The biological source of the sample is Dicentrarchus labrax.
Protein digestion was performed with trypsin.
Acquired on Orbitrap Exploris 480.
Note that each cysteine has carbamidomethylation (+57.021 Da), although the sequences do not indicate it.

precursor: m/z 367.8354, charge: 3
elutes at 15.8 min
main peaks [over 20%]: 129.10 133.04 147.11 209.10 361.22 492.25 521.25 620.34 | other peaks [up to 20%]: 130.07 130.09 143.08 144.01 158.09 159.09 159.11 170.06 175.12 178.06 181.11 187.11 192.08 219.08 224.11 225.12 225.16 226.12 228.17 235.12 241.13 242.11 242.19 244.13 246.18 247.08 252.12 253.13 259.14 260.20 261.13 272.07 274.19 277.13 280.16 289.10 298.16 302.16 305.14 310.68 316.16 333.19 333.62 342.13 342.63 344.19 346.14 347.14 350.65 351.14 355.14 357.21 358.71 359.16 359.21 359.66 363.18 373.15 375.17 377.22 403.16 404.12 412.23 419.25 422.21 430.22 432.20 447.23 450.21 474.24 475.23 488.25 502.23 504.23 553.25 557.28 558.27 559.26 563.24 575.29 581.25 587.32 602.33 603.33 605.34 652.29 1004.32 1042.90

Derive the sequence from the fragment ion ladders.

The precursor ion at m/z 367.8354 carries charge 3+, so its neutral mass is 1100.484 Da.

y ladder as read from the C-terminus, with water plus a proton (19.018) as the base:
y1 175.12: +156.10 = R
y2 274.19: +99.07 = V
y3 361.22: +87.03 = S
y4 521.25: +160.03 = C(+57.02)
y5 652.29: +131.04 = M
Remaining mass between the last y ion and MH+: 449.20 = residues left unassigned

Reading from the N-terminal end, the b series starts at a proton (1.007):
b2 209.10: +208.09 = perhaps A + H (order unknown)
b4 363.18: +154.08 = perhaps G + P (order unknown)
b5 450.21: +87.03 = S
b6 581.25: +131.04 = M

Combined: <gap 208.09><gap 154.08>SMCSVR. These steps give only the mass of each gap.

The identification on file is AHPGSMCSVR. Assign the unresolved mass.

208.09 Da is AH, whose residues add up to 208.096.
154.08 Da is PG, whose residues add up to 154.074.
Whole peptide: calculated 1100.486 Da, measured 1100.484.

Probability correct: 99%
Peak assignments: immonium C(cam) 133.04, y1-NH3+ 158.09, y1+ 175.12, y3++ 181.11, b2+ 209.10, int PGS-H2O 224.11, int PGS 242.11, y4-H2O++ 252.12, y4++ 261.13, y2+ 274.19, y3-NH3+ 344.19, int CSV 347.14, y3+ 361.22, b4+ 363.18, int PGSM 373.15, a5+ 422.21, b5-H2O+ 432.20, b5+ 450.21, y4+ 521.25, a6+ 553.25, b6-H2O+ 563.24, b6+ 581.25, y5+ 652.29